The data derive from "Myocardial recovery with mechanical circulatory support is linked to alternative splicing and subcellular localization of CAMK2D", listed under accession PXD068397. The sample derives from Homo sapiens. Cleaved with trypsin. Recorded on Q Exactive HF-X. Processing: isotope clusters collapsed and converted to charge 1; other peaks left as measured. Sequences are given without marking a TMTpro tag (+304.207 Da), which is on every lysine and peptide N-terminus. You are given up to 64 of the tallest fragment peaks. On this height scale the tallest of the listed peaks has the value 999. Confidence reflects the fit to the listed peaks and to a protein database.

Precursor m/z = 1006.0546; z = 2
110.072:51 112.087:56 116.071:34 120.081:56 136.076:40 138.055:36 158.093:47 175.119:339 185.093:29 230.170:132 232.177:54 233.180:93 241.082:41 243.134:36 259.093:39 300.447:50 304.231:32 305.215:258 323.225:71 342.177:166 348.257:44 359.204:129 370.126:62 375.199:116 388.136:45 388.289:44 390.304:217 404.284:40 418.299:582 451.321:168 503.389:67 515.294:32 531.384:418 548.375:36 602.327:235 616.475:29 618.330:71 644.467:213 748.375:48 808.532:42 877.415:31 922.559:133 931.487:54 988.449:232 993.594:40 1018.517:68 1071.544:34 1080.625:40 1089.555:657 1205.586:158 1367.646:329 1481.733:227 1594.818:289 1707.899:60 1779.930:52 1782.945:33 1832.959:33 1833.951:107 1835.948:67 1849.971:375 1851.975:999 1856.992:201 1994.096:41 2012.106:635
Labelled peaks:
- y11+, 1089.555
- b1+, 418.299
- b2+, 531.384
- y1+, 175.119
- y13+, 1367.646
- intact tag, 305.215
- y6+, 602.327
- a1+, 390.304
- b3+, 644.467
- y3-NH3+, 342.177
- b5+, 922.559
- y3+, 359.204
- y10+, 1018.517
- a2+, 503.389
- imm(R-NH3), 112.087
- y9+, 931.487
- y1-NH3+, 158.093
- b7+, 1080.625
- imm(Y), 136.076
- b6+, 993.594
- LE internal, 243.134
- y11-H2O+, 1071.544
- y5+, 515.294
- PS internal, 185.093
- a3+, 616.475
Rank 1: LLIYDASSLESGVPSR
Estimated probability: 99%
Competing matches: none in contention
Elemental formula: C83[13C]7H148N20[15N]2O29; Calculated monoisotopic mass: 2010.0958 Da; Precursor mass error: -0.6 ppm; Bond coverage: 10 of 15; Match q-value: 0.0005; Source protein: Immunoglobulin kappa variable 1D-13 (IGKV1D-13, A0A0B4J2D9); Position in protein: 68-83